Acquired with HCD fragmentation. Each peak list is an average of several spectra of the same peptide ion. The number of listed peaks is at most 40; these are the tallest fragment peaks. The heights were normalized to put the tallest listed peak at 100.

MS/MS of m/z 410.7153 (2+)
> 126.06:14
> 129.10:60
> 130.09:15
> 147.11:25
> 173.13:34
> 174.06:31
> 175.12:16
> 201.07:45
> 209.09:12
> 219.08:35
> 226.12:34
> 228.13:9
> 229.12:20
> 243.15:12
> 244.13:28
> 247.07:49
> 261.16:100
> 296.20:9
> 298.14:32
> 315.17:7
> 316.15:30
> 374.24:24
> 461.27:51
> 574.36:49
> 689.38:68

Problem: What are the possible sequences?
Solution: MDLSINK
Confidence: 99%

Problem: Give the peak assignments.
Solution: 261.16 = y2 | 689.38 = y6 | 129.10 = y1-H2O | 461.27 = y4 | 247.07 = b2 | 574.36 = y5 | 219.08 = a2 | 298.14 = DLS-H2O internal | 316.15 = DLS internal | 244.13 = y2-NH3 | 147.11 = y1 | 374.24 = y3 | 229.12 = DL internal | 130.09 = y1-NH3 | 243.15 = y2-H2O | 228.13 = IN internal | 315.17 = SIN internal

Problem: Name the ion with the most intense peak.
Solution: m/z 261.16 is identified as y2, representing the last 2 residues (NK), charge 1+.

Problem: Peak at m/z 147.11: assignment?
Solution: That peak, m/z 147.11, is y1: the last residue (K), charge 1+.

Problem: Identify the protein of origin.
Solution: Glutamate decarboxylase alpha (gadA, P69908), residues 76 to 82; the same sequence is also encoded elsewhere (other genes: 1).